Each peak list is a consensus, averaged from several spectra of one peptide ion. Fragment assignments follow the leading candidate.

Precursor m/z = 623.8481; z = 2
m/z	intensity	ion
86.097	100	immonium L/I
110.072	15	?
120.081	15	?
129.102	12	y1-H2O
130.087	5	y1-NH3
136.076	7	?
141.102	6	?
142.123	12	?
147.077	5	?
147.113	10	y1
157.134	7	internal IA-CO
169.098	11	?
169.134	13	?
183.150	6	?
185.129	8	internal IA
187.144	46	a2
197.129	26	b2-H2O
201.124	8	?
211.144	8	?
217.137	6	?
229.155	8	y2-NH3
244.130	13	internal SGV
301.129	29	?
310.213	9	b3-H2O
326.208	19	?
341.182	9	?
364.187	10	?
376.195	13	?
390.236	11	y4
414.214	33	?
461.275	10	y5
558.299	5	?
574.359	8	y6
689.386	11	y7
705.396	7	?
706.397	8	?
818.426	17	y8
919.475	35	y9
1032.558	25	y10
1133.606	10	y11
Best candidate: ITLTEDIASGVK
Confidence in the match: 99%
Residues the ladder does not order: S9-V11

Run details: Sample species: Escherichia coli. The technique used to fragment the peptides was HCD.